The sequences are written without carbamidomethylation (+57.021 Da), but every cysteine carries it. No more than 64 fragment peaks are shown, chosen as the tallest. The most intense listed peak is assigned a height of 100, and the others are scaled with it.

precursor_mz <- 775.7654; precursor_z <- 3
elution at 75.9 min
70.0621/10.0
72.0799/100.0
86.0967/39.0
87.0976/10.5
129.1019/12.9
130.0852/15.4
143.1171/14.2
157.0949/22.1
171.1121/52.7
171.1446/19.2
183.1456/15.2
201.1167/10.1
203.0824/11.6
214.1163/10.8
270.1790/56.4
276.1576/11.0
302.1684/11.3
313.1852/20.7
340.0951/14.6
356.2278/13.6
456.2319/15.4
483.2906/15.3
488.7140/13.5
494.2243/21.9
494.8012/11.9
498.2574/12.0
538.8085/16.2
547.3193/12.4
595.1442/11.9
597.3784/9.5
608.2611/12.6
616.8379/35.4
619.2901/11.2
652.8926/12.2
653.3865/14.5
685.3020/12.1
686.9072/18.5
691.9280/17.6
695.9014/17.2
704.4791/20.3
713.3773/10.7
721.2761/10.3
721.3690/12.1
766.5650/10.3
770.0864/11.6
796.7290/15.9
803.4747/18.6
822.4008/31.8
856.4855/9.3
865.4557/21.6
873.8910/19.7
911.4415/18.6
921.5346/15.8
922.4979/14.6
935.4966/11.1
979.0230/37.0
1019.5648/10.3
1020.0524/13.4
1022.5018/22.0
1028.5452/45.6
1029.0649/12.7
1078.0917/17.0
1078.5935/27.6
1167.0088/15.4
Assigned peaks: 494.22 y4; 608.26 y5; 822.40 y7; 935.50 y8; 1022.50 y9; 616.84 y11²⁺; 865.46 y16²⁺; 979.02 y18²⁺; 1028.55 y19²⁺; 1078.09 y20²⁺; 171.11 b2; 270.18 b3; 483.29 b5; 547.32 b11²⁺; 695.90 b14²⁺; 129.10 y1-H2O; 130.09 y1-NH3; 1019.56 y19-H2O²⁺; 1020.05 y19-NH3²⁺; 494.80 b10-H2O²⁺; 538.81 b11-NH3²⁺; 686.91 b14-H2O²⁺; 143.12 a2; 770.09 prec-NH3³⁺; 214.12 int(VN); 302.17 int(SIT); 313.19 int(VVN); 356.23 int(NLK); 72.08 immonium V; 86.10 immonium L/I; 1078.59 y20²⁺ M+1
Assignment: VAVVNLKPGQSPISITINEMSK
Conf.: very strong
Alternative assignments: none in contention
Mods: none | Chemical formula: C102H177N27O32S | Calculated mass: 2324.2774 Da | Bond coverage: 11 of 21 | Stretches of unproven order: V1-A2, K7-S11, P12-I13, T16-I17, E19-K22

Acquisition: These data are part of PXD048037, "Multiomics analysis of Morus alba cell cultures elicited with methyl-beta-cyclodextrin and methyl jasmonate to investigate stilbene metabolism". Taxon: Morus alba. Experimental condition: material: suspension culture cells; extract: total protein, phenol extraction, tryptic digest; time: 24 h. The proteins had been digested by trypsin. These are CID spectra acquired on 6550 iFunnel Q-TOF LC/MS.